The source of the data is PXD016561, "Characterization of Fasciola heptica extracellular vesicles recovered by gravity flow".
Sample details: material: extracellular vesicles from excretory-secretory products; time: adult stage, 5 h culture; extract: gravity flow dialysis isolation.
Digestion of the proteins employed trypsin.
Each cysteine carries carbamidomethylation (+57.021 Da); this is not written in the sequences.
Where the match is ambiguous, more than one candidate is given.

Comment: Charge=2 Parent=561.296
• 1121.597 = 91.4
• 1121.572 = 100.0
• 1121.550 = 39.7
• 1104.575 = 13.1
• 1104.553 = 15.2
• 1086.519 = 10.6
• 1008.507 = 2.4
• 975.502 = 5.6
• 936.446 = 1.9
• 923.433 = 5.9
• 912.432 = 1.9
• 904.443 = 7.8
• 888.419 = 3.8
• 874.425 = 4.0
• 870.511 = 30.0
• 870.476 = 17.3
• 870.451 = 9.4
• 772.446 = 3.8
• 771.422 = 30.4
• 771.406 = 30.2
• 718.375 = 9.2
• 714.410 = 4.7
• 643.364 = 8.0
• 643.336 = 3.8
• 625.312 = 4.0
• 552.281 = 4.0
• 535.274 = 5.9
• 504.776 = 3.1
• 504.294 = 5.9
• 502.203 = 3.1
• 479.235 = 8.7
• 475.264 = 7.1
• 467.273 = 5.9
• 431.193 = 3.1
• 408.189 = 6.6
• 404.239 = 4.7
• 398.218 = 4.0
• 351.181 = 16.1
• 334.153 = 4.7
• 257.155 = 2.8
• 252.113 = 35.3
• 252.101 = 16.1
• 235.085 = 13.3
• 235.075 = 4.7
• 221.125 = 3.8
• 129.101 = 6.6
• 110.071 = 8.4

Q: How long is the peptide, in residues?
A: 11 amino acid residues.

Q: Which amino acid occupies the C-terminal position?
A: The residue is lysine (K).

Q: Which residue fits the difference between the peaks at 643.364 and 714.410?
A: Here the gap is 71.046, a match for alanine (A) with its residue mass of 71.037.

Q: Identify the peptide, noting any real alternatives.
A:
* NHVGAPAAWAK	secure, 99%

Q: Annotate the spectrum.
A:
| m/z | ion |
|---|---|
| 1121.60 | parent |
| 252.11 | b2 |
| 771.42 | y8 |
| 870.48 | y9 |
| 351.18 | b3 |
| 235.09 | b2-NH3 |
| 718.38 | b8 |
| 479.24 | b5 |
| 110.07 | Imm-H |
| 643.36 | y6 |
| 904.44 | b9 |
| 475.26 | y4 |
| 975.50 | b10 |
| 334.15 | b3-NH3 |
| 714.41 | y7 |
| 404.24 | y3 |
| 552.28 | parent-H2O²⁺ |